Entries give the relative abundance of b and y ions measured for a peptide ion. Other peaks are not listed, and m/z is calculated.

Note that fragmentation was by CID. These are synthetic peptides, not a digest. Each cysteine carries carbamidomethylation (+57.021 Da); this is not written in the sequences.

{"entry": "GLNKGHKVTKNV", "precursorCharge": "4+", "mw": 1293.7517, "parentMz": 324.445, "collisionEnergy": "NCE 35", "ms2": [
  {"Mz": 935.542, "height": 1, "ann": "b9"},
  {"Mz": 882.516, "height": 1, "ann": "y8"},
  {"Mz": 688.435, "height": 1, "ann": "y6"},
  {"Mz": 607.331, "height": 2, "ann": "b6"},
  {"Mz": 589.344, "height": 1, "ann": "b11(2+)"},
  {"Mz": 560.340, "height": 13, "ann": "y5"},
  {"Mz": 532.322, "height": 11, "ann": "b10(2+)"},
  {"Mz": 505.809, "height": 8, "ann": "y9(2+)"},
  {"Mz": 470.272, "height": 1, "ann": "b5"},
  {"Mz": 468.275, "height": 1, "ann": "b9(2+)"},
  {"Mz": 461.272, "height": 18, "ann": "y4"},
  {"Mz": 441.761, "height": 27, "ann": "y8(2+)"},
  {"Mz": 417.751, "height": 10, "ann": "b8(2+)"},
  {"Mz": 413.251, "height": 94, "ann": "b4"},
  {"Mz": 375.556, "height": 999, "ann": "y10(3+)"},
  {"Mz": 368.217, "height": 15, "ann": "b7(2+)"},
  {"Mz": 344.721, "height": 24, "ann": "y6(2+)"},
  {"Mz": 337.542, "height": 13, "ann": "y9(3+)"},
  {"Mz": 312.519, "height": 1, "ann": "b9(3+)"},
  {"Mz": 304.169, "height": 10, "ann": "b6(2+)"},
  {"Mz": 285.156, "height": 2, "ann": "b3"},
  {"Mz": 280.674, "height": 4, "ann": "y5(2+)"},
  {"Mz": 278.836, "height": 4, "ann": "b8(3+)"},
  {"Mz": 275.836, "height": 6, "ann": "y7(3+)"},
  {"Mz": 245.814, "height": 65, "ann": "b7(3+)"},
  {"Mz": 235.640, "height": 1, "ann": "b5(2+)"},
  {"Mz": 232.129, "height": 3, "ann": "y2"},
  {"Mz": 231.140, "height": 3, "ann": "y4(2+)"},
  {"Mz": 230.150, "height": 2, "ann": "y6(3+)"},
  {"Mz": 207.129, "height": 1, "ann": "b4(2+)"},
  {"Mz": 203.115, "height": 1, "ann": "b6(3+)"},
  {"Mz": 171.113, "height": 38, "ann": "b2"},
  {"Mz": 118.086, "height": 3, "ann": "y1"}
]}

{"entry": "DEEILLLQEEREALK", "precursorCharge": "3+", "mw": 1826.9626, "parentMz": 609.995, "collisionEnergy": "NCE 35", "ms2": [
  {"Mz": 1212.599, "height": 1, "ann": "b10"},
  {"Mz": 1115.605, "height": 1, "ann": "y9"},
  {"Mz": 1083.557, "height": 4, "ann": "b9"},
  {"Mz": 1002.521, "height": 5, "ann": "y8"},
  {"Mz": 954.514, "height": 3, "ann": "b8"},
  {"Mz": 874.463, "height": 7, "ann": "y7"},
  {"Mz": 856.975, "height": 6, "ann": "y14(2+)"},
  {"Mz": 841.436, "height": 3, "ann": "b14(2+)"},
  {"Mz": 826.456, "height": 13, "ann": "b7"},
  {"Mz": 792.454, "height": 999, "ann": "y13(2+)"},
  {"Mz": 784.894, "height": 19, "ann": "b13(2+)"},
  {"Mz": 749.375, "height": 4, "ann": "b12(2+)"},
  {"Mz": 745.420, "height": 5, "ann": "y6"},
  {"Mz": 727.932, "height": 424, "ann": "y12(2+)"},
  {"Mz": 713.372, "height": 28, "ann": "b6"},
  {"Mz": 671.390, "height": 590, "ann": "y11(2+)"},
  {"Mz": 616.378, "height": 4, "ann": "y5"},
  {"Mz": 600.288, "height": 63, "ann": "b5"},
  {"Mz": 558.306, "height": 161, "ann": "y9(2+)"},
  {"Mz": 487.203, "height": 80, "ann": "b4"},
  {"Mz": 460.277, "height": 8, "ann": "y4"},
  {"Mz": 437.735, "height": 17, "ann": "y7(2+)"},
  {"Mz": 374.119, "height": 127, "ann": "b3"},
  {"Mz": 331.234, "height": 2, "ann": "y3"},
  {"Mz": 308.692, "height": 2, "ann": "y5(2+)"},
  {"Mz": 260.197, "height": 2, "ann": "y2"},
  {"Mz": 245.077, "height": 130, "ann": "b2"}
]}

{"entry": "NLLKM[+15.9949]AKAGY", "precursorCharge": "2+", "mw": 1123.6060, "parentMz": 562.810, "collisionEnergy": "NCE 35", "ms2": [
  {"Mz": 1010.570, "height": 10, "ann": "y9"},
  {"Mz": 943.539, "height": 115, "ann": "b9"},
  {"Mz": 897.486, "height": 618, "ann": "y8"},
  {"Mz": 886.518, "height": 73, "ann": "b8"},
  {"Mz": 815.481, "height": 431, "ann": "b7"},
  {"Mz": 784.402, "height": 921, "ann": "y7"},
  {"Mz": 687.386, "height": 215, "ann": "b6"},
  {"Mz": 656.307, "height": 587, "ann": "y6"},
  {"Mz": 616.349, "height": 97, "ann": "b5"},
  {"Mz": 509.272, "height": 195, "ann": "y5"},
  {"Mz": 505.789, "height": 299, "ann": "y9(2+)"},
  {"Mz": 472.273, "height": 570, "ann": "b9(2+)"},
  {"Mz": 469.313, "height": 75, "ann": "b4"},
  {"Mz": 449.247, "height": 999, "ann": "y8(2+)"},
  {"Mz": 443.763, "height": 626, "ann": "b8(2+)"},
  {"Mz": 438.235, "height": 170, "ann": "y4"},
  {"Mz": 408.244, "height": 86, "ann": "b7(2+)"},
  {"Mz": 392.705, "height": 290, "ann": "y7(2+)"},
  {"Mz": 344.197, "height": 7, "ann": "b6(2+)"},
  {"Mz": 341.218, "height": 695, "ann": "b3"},
  {"Mz": 310.140, "height": 170, "ann": "y3"},
  {"Mz": 308.678, "height": 2, "ann": "b5(2+)"},
  {"Mz": 255.140, "height": 6, "ann": "y5(2+)"},
  {"Mz": 239.103, "height": 185, "ann": "y2"},
  {"Mz": 228.134, "height": 425, "ann": "b2"},
  {"Mz": 182.081, "height": 303, "ann": "y1"}
]}

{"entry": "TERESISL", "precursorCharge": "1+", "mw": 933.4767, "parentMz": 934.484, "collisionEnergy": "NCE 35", "ms2": [
  {"Mz": 833.436, "height": 64, "ann": "y7"},
  {"Mz": 803.389, "height": 187, "ann": "b7"},
  {"Mz": 716.357, "height": 171, "ann": "b6"},
  {"Mz": 704.394, "height": 999, "ann": "y6"},
  {"Mz": 603.273, "height": 92, "ann": "b5"},
  {"Mz": 548.293, "height": 8, "ann": "y5"},
  {"Mz": 516.241, "height": 90, "ann": "b4"},
  {"Mz": 419.250, "height": 11, "ann": "y4"},
  {"Mz": 387.199, "height": 136, "ann": "b3"},
  {"Mz": 332.218, "height": 1, "ann": "y3"}
]}

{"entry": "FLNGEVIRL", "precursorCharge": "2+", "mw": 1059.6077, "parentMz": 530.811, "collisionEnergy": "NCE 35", "ms2": [
  {"Mz": 929.520, "height": 17, "ann": "b8"},
  {"Mz": 913.547, "height": 23, "ann": "y8"},
  {"Mz": 800.462, "height": 999, "ann": "y7"},
  {"Mz": 773.419, "height": 78, "ann": "b7"},
  {"Mz": 686.420, "height": 280, "ann": "y6"},
  {"Mz": 660.335, "height": 68, "ann": "b6"},
  {"Mz": 629.398, "height": 87, "ann": "y5"},
  {"Mz": 561.267, "height": 51, "ann": "b5"},
  {"Mz": 500.355, "height": 230, "ann": "y4"},
  {"Mz": 465.264, "height": 470, "ann": "b8(2+)"},
  {"Mz": 457.277, "height": 56, "ann": "y8(2+)"},
  {"Mz": 432.224, "height": 38, "ann": "b4"},
  {"Mz": 401.287, "height": 179, "ann": "y3"},
  {"Mz": 400.735, "height": 113, "ann": "y7(2+)"},
  {"Mz": 375.203, "height": 126, "ann": "b3"},
  {"Mz": 343.713, "height": 4, "ann": "y6(2+)"},
  {"Mz": 315.203, "height": 1, "ann": "y5(2+)"},
  {"Mz": 288.203, "height": 228, "ann": "y2"},
  {"Mz": 261.160, "height": 298, "ann": "b2"}
]}

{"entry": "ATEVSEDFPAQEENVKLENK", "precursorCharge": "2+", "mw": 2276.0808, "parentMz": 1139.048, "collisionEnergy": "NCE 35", "ms2": [
  {"Mz": 1975.961, "height": 2, "ann": "y17"},
  {"Mz": 1887.897, "height": 71, "ann": "b17"},
  {"Mz": 1876.892, "height": 65, "ann": "y16"},
  {"Mz": 1789.860, "height": 30, "ann": "y15"},
  {"Mz": 1774.813, "height": 28, "ann": "b16"},
  {"Mz": 1660.818, "height": 119, "ann": "y14"},
  {"Mz": 1646.718, "height": 101, "ann": "b15"},
  {"Mz": 1547.650, "height": 95, "ann": "b14"},
  {"Mz": 1545.791, "height": 481, "ann": "y13"},
  {"Mz": 1433.607, "height": 25, "ann": "b13"},
  {"Mz": 1398.722, "height": 999, "ann": "y12"},
  {"Mz": 1304.564, "height": 46, "ann": "b12"},
  {"Mz": 1301.670, "height": 83, "ann": "y11"},
  {"Mz": 1230.632, "height": 74, "ann": "y10"},
  {"Mz": 1175.521, "height": 23, "ann": "b11"},
  {"Mz": 1103.529, "height": 106, "ann": "y19(2+)"},
  {"Mz": 1102.574, "height": 158, "ann": "y9"},
  {"Mz": 1065.995, "height": 32, "ann": "b19(2+)"},
  {"Mz": 1053.005, "height": 87, "ann": "y18(2+)"},
  {"Mz": 1047.463, "height": 31, "ann": "b10"},
  {"Mz": 988.484, "height": 175, "ann": "y17(2+)"},
  {"Mz": 976.426, "height": 12, "ann": "b9"},
  {"Mz": 973.531, "height": 114, "ann": "y8"},
  {"Mz": 944.452, "height": 7, "ann": "b17(2+)"},
  {"Mz": 938.950, "height": 169, "ann": "y16(2+)"},
  {"Mz": 895.434, "height": 39, "ann": "y15(2+)"},
  {"Mz": 887.910, "height": 4, "ann": "b16(2+)"},
  {"Mz": 879.373, "height": 99, "ann": "b8"},
  {"Mz": 844.489, "height": 103, "ann": "y7"},
  {"Mz": 830.912, "height": 34, "ann": "y14(2+)"},
  {"Mz": 773.399, "height": 98, "ann": "y13(2+)"},
  {"Mz": 732.305, "height": 98, "ann": "b7"},
  {"Mz": 730.446, "height": 46, "ann": "y6"},
  {"Mz": 699.865, "height": 51, "ann": "y12(2+)"},
  {"Mz": 651.338, "height": 11, "ann": "y11(2+)"},
  {"Mz": 631.377, "height": 168, "ann": "y5"},
  {"Mz": 617.278, "height": 20, "ann": "b6"},
  {"Mz": 503.282, "height": 117, "ann": "y4"},
  {"Mz": 488.235, "height": 13, "ann": "b5"},
  {"Mz": 401.203, "height": 30, "ann": "b4"},
  {"Mz": 390.198, "height": 24, "ann": "y3"}
]}

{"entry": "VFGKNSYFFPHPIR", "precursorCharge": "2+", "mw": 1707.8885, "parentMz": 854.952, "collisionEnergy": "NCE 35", "ms2": [
  {"Mz": 1609.827, "height": 2, "ann": "y13"},
  {"Mz": 1534.784, "height": 106, "ann": "b13"},
  {"Mz": 1462.759, "height": 70, "ann": "y12"},
  {"Mz": 1421.700, "height": 9, "ann": "b12"},
  {"Mz": 1405.738, "height": 13, "ann": "y11"},
  {"Mz": 1324.647, "height": 316, "ann": "b11"},
  {"Mz": 1277.643, "height": 636, "ann": "y10"},
  {"Mz": 1187.588, "height": 36, "ann": "b10"},
  {"Mz": 1163.600, "height": 439, "ann": "y9"},
  {"Mz": 1090.536, "height": 349, "ann": "b9"},
  {"Mz": 1076.568, "height": 281, "ann": "y8"},
  {"Mz": 943.467, "height": 175, "ann": "b8"},
  {"Mz": 913.504, "height": 514, "ann": "y7"},
  {"Mz": 805.417, "height": 257, "ann": "y13(2+)"},
  {"Mz": 796.399, "height": 180, "ann": "b7"},
  {"Mz": 766.436, "height": 572, "ann": "y6"},
  {"Mz": 731.883, "height": 477, "ann": "y12(2+)"},
  {"Mz": 711.354, "height": 3, "ann": "b12(2+)"},
  {"Mz": 703.372, "height": 130, "ann": "y11(2+)"},
  {"Mz": 639.325, "height": 35, "ann": "y10(2+)"},
  {"Mz": 633.336, "height": 60, "ann": "b6"},
  {"Mz": 619.367, "height": 999, "ann": "y5"},
  {"Mz": 594.298, "height": 12, "ann": "b10(2+)"},
  {"Mz": 582.303, "height": 7, "ann": "y9(2+)"},
  {"Mz": 546.303, "height": 103, "ann": "b5"},
  {"Mz": 538.787, "height": 5, "ann": "y8(2+)"},
  {"Mz": 522.315, "height": 80, "ann": "y4"},
  {"Mz": 472.237, "height": 2, "ann": "b8(2+)"},
  {"Mz": 457.256, "height": 5, "ann": "y7(2+)"},
  {"Mz": 432.261, "height": 37, "ann": "b4"},
  {"Mz": 398.703, "height": 5, "ann": "b7(2+)"},
  {"Mz": 385.256, "height": 289, "ann": "y3"},
  {"Mz": 304.166, "height": 12, "ann": "b3"},
  {"Mz": 288.203, "height": 8, "ann": "y2"},
  {"Mz": 247.144, "height": 9, "ann": "b2"}
]}

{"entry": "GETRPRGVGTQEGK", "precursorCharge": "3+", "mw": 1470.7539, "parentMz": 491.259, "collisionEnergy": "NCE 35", "ms2": [
  {"Mz": 1011.533, "height": 3, "ann": "b10"},
  {"Mz": 775.394, "height": 12, "ann": "y8"},
  {"Mz": 718.373, "height": 7, "ann": "y7"},
  {"Mz": 707.873, "height": 2, "ann": "y13(2+)"},
  {"Mz": 697.374, "height": 7, "ann": "b6"},
  {"Mz": 663.331, "height": 281, "ann": "b13(2+)"},
  {"Mz": 643.352, "height": 15, "ann": "y12(2+)"},
  {"Mz": 634.821, "height": 999, "ann": "b12(2+)"},
  {"Mz": 619.305, "height": 27, "ann": "y6"},
  {"Mz": 592.828, "height": 11, "ann": "y11(2+)"},
  {"Mz": 570.299, "height": 207, "ann": "b11(2+)"},
  {"Mz": 562.283, "height": 25, "ann": "y5"},
  {"Mz": 541.273, "height": 19, "ann": "b5"},
  {"Mz": 514.778, "height": 84, "ann": "y10(2+)"},
  {"Mz": 506.270, "height": 38, "ann": "b10(2+)"},
  {"Mz": 466.251, "height": 13, "ann": "y9(2+)"},
  {"Mz": 455.746, "height": 20, "ann": "b9(2+)"},
  {"Mz": 444.220, "height": 19, "ann": "b4"},
  {"Mz": 427.236, "height": 6, "ann": "b8(2+)"},
  {"Mz": 377.701, "height": 16, "ann": "b7(2+)"},
  {"Mz": 359.690, "height": 10, "ann": "y7(2+)"},
  {"Mz": 349.191, "height": 28, "ann": "b6(2+)"},
  {"Mz": 333.177, "height": 17, "ann": "y3"},
  {"Mz": 310.156, "height": 1, "ann": "y6(2+)"},
  {"Mz": 288.119, "height": 5, "ann": "b3"},
  {"Mz": 231.121, "height": 2, "ann": "y4(2+)"},
  {"Mz": 204.134, "height": 196, "ann": "y2"},
  {"Mz": 187.071, "height": 24, "ann": "b2"},
  {"Mz": 167.092, "height": 2, "ann": "y3(2+)"},
  {"Mz": 147.113, "height": 13, "ann": "y1"}
]}

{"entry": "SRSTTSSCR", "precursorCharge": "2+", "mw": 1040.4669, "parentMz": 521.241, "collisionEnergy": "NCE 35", "ms2": [
  {"Mz": 954.442, "height": 3, "ann": "y8"},
  {"Mz": 867.362, "height": 19, "ann": "b8"},
  {"Mz": 798.341, "height": 738, "ann": "y7"},
  {"Mz": 711.309, "height": 10, "ann": "y6"},
  {"Mz": 707.332, "height": 44, "ann": "b7"},
  {"Mz": 620.300, "height": 530, "ann": "b6"},
  {"Mz": 533.268, "height": 9, "ann": "b5"},
  {"Mz": 509.214, "height": 44, "ann": "y4"},
  {"Mz": 434.185, "height": 29, "ann": "b8(2+)"},
  {"Mz": 432.220, "height": 44, "ann": "b4"},
  {"Mz": 422.182, "height": 999, "ann": "y3"},
  {"Mz": 399.674, "height": 195, "ann": "y7(2+)"},
  {"Mz": 356.158, "height": 4, "ann": "y6(2+)"},
  {"Mz": 354.170, "height": 7, "ann": "b7(2+)"},
  {"Mz": 335.150, "height": 318, "ann": "y2"},
  {"Mz": 331.172, "height": 20, "ann": "b3"},
  {"Mz": 305.634, "height": 8, "ann": "y5(2+)"},
  {"Mz": 267.138, "height": 11, "ann": "b5(2+)"},
  {"Mz": 255.110, "height": 22, "ann": "y4(2+)"},
  {"Mz": 244.140, "height": 18, "ann": "b2"},
  {"Mz": 175.119, "height": 25, "ann": "y1"}
]}

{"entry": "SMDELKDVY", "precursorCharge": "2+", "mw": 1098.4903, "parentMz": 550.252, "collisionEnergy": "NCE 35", "ms2": [
  {"Mz": 918.424, "height": 999, "ann": "b8"},
  {"Mz": 881.425, "height": 372, "ann": "y7"},
  {"Mz": 819.355, "height": 78, "ann": "b7"},
  {"Mz": 766.398, "height": 49, "ann": "y6"},
  {"Mz": 704.328, "height": 143, "ann": "b6"},
  {"Mz": 637.356, "height": 84, "ann": "y5"},
  {"Mz": 576.233, "height": 65, "ann": "b5"},
  {"Mz": 524.271, "height": 106, "ann": "y4"},
  {"Mz": 506.736, "height": 30, "ann": "y8(2+)"},
  {"Mz": 463.149, "height": 56, "ann": "b4"},
  {"Mz": 459.715, "height": 422, "ann": "b8(2+)"},
  {"Mz": 441.216, "height": 10, "ann": "y7(2+)"},
  {"Mz": 410.181, "height": 12, "ann": "b7(2+)"},
  {"Mz": 396.177, "height": 22, "ann": "y3"},
  {"Mz": 352.668, "height": 1, "ann": "b6(2+)"},
  {"Mz": 334.107, "height": 45, "ann": "b3"},
  {"Mz": 319.181, "height": 2, "ann": "y5(2+)"},
  {"Mz": 281.150, "height": 19, "ann": "y2"},
  {"Mz": 219.080, "height": 75, "ann": "b2"},
  {"Mz": 182.081, "height": 393, "ann": "y1"}
]}

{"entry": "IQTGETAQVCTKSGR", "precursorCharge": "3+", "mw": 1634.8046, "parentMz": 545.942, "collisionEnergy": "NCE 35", "ms2": [
  {"Mz": 1189.552, "height": 1, "ann": "b11"},
  {"Mz": 1107.557, "height": 1, "ann": "y10"},
  {"Mz": 1088.504, "height": 1, "ann": "b10"},
  {"Mz": 1006.510, "height": 1, "ann": "y9"},
  {"Mz": 935.473, "height": 2, "ann": "y8"},
  {"Mz": 928.473, "height": 1, "ann": "b9"},
  {"Mz": 829.405, "height": 2, "ann": "b8"},
  {"Mz": 807.414, "height": 3, "ann": "y7"},
  {"Mz": 761.868, "height": 47, "ann": "y14(2+)"},
  {"Mz": 731.354, "height": 1, "ann": "b14(2+)"},
  {"Mz": 708.346, "height": 6, "ann": "y6"},
  {"Mz": 702.843, "height": 2, "ann": "b13(2+)"},
  {"Mz": 701.346, "height": 2, "ann": "b7"},
  {"Mz": 697.838, "height": 999, "ann": "y13(2+)"},
  {"Mz": 659.327, "height": 1, "ann": "b12(2+)"},
  {"Mz": 647.314, "height": 147, "ann": "y12(2+)"},
  {"Mz": 630.309, "height": 2, "ann": "b6"},
  {"Mz": 618.804, "height": 13, "ann": "y11(2+)"},
  {"Mz": 554.282, "height": 35, "ann": "y10(2+)"},
  {"Mz": 548.315, "height": 1, "ann": "y5"},
  {"Mz": 529.262, "height": 30, "ann": "b5"},
  {"Mz": 503.759, "height": 14, "ann": "y9(2+)"},
  {"Mz": 468.240, "height": 10, "ann": "y8(2+)"},
  {"Mz": 447.267, "height": 2, "ann": "y4"},
  {"Mz": 404.211, "height": 7, "ann": "y7(2+)"},
  {"Mz": 400.219, "height": 2, "ann": "b4"},
  {"Mz": 354.677, "height": 7, "ann": "y6(2+)"},
  {"Mz": 343.198, "height": 20, "ann": "b3"},
  {"Mz": 319.172, "height": 4, "ann": "y3"},
  {"Mz": 274.661, "height": 1, "ann": "y5(2+)"},
  {"Mz": 242.150, "height": 90, "ann": "b2"},
  {"Mz": 232.140, "height": 1, "ann": "y2"},
  {"Mz": 224.137, "height": 1, "ann": "y4(2+)"},
  {"Mz": 175.119, "height": 1, "ann": "y1"}
]}

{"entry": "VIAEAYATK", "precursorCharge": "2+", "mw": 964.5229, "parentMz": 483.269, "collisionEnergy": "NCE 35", "ms2": [
  {"Mz": 866.462, "height": 46, "ann": "y8"},
  {"Mz": 819.425, "height": 15, "ann": "b8"},
  {"Mz": 753.378, "height": 999, "ann": "y7"},
  {"Mz": 718.377, "height": 18, "ann": "b7"},
  {"Mz": 682.341, "height": 168, "ann": "y6"},
  {"Mz": 647.340, "height": 21, "ann": "b6"},
  {"Mz": 553.298, "height": 98, "ann": "y5"},
  {"Mz": 484.277, "height": 1, "ann": "b5"},
  {"Mz": 482.261, "height": 1, "ann": "y4"},
  {"Mz": 433.735, "height": 26, "ann": "y8(2+)"},
  {"Mz": 413.239, "height": 43, "ann": "b4"},
  {"Mz": 377.193, "height": 27, "ann": "y7(2+)"},
  {"Mz": 341.674, "height": 1, "ann": "y6(2+)"},
  {"Mz": 319.198, "height": 30, "ann": "y3"},
  {"Mz": 284.197, "height": 66, "ann": "b3"},
  {"Mz": 277.153, "height": 1, "ann": "y5(2+)"},
  {"Mz": 248.160, "height": 27, "ann": "y2"},
  {"Mz": 213.160, "height": 457, "ann": "b2"},
  {"Mz": 147.113, "height": 5, "ann": "y1"}
]}